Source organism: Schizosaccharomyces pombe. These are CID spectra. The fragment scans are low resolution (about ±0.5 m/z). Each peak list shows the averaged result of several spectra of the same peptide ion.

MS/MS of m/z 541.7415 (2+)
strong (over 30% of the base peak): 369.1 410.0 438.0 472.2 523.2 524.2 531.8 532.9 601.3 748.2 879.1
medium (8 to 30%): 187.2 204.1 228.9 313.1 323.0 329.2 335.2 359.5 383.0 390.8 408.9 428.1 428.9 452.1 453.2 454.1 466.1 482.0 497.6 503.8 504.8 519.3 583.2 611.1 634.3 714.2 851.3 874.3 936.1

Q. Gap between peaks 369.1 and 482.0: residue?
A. Gap 112.9: leucine or isoleucine (L/I), residue mass 113.1.

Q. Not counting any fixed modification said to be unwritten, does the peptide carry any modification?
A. Yes, as follows: cyclisation to pyroglutamate on Q1 and carbamidomethylation on C3.

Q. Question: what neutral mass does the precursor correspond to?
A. 1081.468 Da, where the mass equals 2 times (m/z − 1.00728).

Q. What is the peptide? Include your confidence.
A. Q(pyro)PC(cam)LEHMGK
Reliability: 99%
Other possibilities: none

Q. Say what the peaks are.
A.
| m/z | ion |
|---|---|
| 204.1 | y2 |
| 335.2 | y3 |
| 369.1 | b3 |
| 438.0 | y7^2+ |
| 472.2 | y4 |
| 482.0 | b4 |
| 532.9 | prec-H2O^2+ |
| 583.2 | y5-H2O or a5 |
| 601.3 | y5 |
| 611.1 | b5 |
| 714.2 | y6 |
| 748.2 | b6 |
| 874.3 | y7 |
| 879.1 | b7 |

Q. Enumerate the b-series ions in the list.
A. b3, b4, b5, b6 and b7.

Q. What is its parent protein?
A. Cystathionine beta-lyase (str3, O94350), residues 38 to 46.

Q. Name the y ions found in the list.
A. y2, y3, y4, y5, y6 and y7.

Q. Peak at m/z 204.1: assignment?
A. Peak m/z 204.1 -> y2: the last 2 residues (GK), charge 1+.